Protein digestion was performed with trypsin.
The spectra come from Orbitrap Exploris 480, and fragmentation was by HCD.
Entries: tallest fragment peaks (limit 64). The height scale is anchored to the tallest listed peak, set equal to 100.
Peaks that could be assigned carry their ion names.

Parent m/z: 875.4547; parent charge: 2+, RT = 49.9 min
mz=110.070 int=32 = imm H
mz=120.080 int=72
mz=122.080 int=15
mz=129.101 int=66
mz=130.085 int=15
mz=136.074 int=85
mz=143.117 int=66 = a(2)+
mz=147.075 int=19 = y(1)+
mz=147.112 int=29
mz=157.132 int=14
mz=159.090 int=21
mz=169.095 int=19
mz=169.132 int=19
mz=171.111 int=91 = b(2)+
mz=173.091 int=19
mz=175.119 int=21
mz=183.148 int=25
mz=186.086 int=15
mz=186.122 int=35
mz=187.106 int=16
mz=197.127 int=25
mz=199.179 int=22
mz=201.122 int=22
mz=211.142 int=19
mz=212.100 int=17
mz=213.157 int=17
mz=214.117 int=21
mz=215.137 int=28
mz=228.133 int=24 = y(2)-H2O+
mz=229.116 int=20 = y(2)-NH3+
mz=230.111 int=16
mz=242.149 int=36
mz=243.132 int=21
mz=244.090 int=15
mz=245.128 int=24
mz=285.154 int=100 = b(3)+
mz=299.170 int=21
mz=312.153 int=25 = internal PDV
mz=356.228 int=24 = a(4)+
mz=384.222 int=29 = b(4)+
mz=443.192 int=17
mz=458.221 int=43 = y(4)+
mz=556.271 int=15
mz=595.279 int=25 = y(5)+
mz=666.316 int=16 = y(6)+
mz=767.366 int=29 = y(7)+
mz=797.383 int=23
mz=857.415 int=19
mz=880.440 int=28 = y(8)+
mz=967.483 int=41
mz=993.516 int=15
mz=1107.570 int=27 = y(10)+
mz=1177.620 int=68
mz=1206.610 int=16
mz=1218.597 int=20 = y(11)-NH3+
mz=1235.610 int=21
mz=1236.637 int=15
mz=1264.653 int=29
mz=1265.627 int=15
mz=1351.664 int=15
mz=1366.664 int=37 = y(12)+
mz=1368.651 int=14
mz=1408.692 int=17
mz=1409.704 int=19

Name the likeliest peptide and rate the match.
GLNVMQNLLTAHPDVQ
Confidence: near certain, 99%
Also possible: n/a

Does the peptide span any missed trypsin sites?
No missed sites.

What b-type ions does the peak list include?
b2, b3 and b4.

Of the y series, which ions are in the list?
y1, y4, y5, y6, y7, y8, y10 and y12.

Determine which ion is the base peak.
The signal at m/z 285.154 corresponds to b(3)+, namely the first 3 residues (GLN), charge 1+.